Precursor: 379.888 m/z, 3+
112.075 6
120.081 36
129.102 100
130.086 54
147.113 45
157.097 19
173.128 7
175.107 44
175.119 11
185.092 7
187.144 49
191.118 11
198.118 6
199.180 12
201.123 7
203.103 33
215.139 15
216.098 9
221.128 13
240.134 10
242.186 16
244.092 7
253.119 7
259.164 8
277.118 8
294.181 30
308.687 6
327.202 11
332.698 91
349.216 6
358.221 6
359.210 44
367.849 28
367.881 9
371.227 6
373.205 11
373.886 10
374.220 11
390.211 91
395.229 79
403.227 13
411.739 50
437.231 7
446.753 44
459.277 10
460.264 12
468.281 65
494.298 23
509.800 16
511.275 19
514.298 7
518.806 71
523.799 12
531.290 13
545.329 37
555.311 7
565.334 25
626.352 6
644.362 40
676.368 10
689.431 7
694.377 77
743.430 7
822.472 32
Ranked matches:
* TTLKEAVTFK (confidence 0.99)
Modified residues: none | Formula: C52H88N12O16 | Calculated monoisotopic mass: 1136.6441 Da | Explained intensity: 63% | Bonds covered: 9 of 9 | Residues the ladder does not order: none
Peak labels: y1 = 147.11, y2 = 294.18, y3 = 395.23, y3^2+ = 198.12, y4 = 494.30, y5 = 565.33, y6 = 694.38, y7 = 822.47, y7^2+ = 411.74, y8^2+ = 468.28, y9^2+ = 518.81, b2 = 203.10, b6 = 644.36, b7 = 743.43, y1-H2O = 129.10, y1-NH3 = 130.09, y6-H2O = 676.37, y7-NH3^2+ = 403.23, y8-H2O^2+ = 459.28, y9-H2O^2+ = 509.80, b2-H2O = 185.09, b5-H2O = 555.31, b6-H2O = 626.35, a2 = 175.11, p-H2O^3+ = 373.89, int(VT-CO) = 173.13, int(TL-CO) = 187.14, int(VT) = 201.12, int(TL) = 215.14, int(LK) = 242.19, int(LKE) = 371.23, F immonium = 120.08, p-H2O^3+ 13C = 374.22

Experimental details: The peptide ions were fragmented by HCD. Material: synthetic peptides.